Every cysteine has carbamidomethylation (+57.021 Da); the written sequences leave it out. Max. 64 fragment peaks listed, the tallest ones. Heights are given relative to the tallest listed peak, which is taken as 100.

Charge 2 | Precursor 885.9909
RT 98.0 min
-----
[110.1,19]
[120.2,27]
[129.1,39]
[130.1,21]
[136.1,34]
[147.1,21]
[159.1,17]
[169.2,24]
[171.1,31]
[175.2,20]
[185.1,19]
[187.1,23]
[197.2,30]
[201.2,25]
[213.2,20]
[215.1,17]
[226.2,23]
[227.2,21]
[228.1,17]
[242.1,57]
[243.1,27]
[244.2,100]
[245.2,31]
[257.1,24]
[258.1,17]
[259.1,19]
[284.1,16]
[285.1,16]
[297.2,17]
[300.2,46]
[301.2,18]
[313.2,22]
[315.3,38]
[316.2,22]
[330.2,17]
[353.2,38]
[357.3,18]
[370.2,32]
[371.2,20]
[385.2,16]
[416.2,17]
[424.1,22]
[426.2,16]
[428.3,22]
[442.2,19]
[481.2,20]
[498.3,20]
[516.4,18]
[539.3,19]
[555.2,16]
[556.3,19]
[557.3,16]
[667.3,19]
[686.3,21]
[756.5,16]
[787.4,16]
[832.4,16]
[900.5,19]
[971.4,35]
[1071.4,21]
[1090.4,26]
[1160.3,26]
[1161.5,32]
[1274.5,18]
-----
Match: GALQQLAQEYLQLAPK (secure)
Modified residues: none
Molecular formula: C80H131N21O24
Monoisotopic mass: 1769.9676 Da
Matched intensity: 33%
Bond coverage: 9 of 15
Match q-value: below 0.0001
From protein: Putative virion structural protein 23 (SPN3US_0245, G5DEY8)
Position in protein: 238-253
Protein's organism: Salmonella phage
Precursor neutral mass: 1769.967 Da
Order taken from the database: G1-L3, L6-E9, Y10-L11
Marked peaks:
m/z 147.1: y1
m/z 244.2: y2
m/z 315.3: y3
m/z 428.3: y4
m/z 556.3: y5
m/z 832.4: y7
m/z 242.1: b3
m/z 370.2: b4
m/z 498.3: b5
m/z 226.2: y2-H2O
m/z 297.2: y3-H2O
m/z 539.3: y5-NH3
m/z 353.2: b4-NH3
m/z 129.1: b2 or y1-H2O
m/z 481.2: b5-NH3 or y8++
m/z 136.1: Imm-Y

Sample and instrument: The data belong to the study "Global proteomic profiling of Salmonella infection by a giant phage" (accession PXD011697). The sample comes from Salmonella phage SPN3US. Sample details: material: cells; medium: M9CA medium with glucose. Proteolysis was carried out with trypsin. The experiment used Orbitrap Fusion Lumos as its mass spectrometer. Fragments were measured at unit resolution, so match them within 0.5 m/z.